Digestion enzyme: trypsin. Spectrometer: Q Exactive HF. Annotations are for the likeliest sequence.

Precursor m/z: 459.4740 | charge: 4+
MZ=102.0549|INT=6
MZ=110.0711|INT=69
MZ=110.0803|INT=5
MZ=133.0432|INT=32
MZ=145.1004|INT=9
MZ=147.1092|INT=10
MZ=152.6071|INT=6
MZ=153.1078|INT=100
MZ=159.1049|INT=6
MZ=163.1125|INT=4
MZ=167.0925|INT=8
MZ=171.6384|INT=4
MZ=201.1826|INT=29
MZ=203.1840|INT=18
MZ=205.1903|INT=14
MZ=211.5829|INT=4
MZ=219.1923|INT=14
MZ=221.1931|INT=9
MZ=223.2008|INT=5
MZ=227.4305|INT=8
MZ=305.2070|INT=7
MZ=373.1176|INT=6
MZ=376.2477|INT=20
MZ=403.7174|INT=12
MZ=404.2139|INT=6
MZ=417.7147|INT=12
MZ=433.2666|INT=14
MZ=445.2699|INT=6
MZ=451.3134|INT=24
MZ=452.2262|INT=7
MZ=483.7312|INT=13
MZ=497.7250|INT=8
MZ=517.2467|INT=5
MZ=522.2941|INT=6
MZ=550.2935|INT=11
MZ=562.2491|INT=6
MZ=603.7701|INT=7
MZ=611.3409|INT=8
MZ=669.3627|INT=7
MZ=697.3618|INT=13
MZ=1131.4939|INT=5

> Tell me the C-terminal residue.
K = lysine.

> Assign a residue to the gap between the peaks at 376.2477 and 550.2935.
The gap equals 174.0458 and corresponds to cysteine (C) with propionamide, which has a residue mass of 174.0463.

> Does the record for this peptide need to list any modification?
Yes, it bears an iTRAQ 8-plex tag on the N-terminus, propionamide on C2, carbamidomethylation on C5, carbamidomethylation on C8 and an iTRAQ 8-plex tag on K9.

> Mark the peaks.
451.31 [y1]; 611.34 [y2]; 376.25 [b1]; 550.29 [b2]; 697.36 [b3]; 417.71 [b4 2+]; 497.73 [b5 2+]; 562.25 [b6 2+]; 603.77 [b7-H2O 2+]; 522.29 [a2]; 669.36 [a3]; 102.05 [E immonium]; 110.07 [H immonium]; 133.04 [C(cam) immonium]

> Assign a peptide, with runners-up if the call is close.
{"(itraq8)-AC(pam)FHC(cam)ETC(cam)K(itraq8)": "90%"}

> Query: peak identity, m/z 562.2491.
m/z 562.2491 is b6 2+: the first 6 residues (ACFHCE), charge 2+.

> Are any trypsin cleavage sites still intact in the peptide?
It has none.

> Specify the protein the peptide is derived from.
LIM and SH3 domain protein 1 (A0A8C2S5D2), residues 28 to 36; number of other genes with the same peptide: 1.

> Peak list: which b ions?
b1, b2, b3, b4, b5 and b6.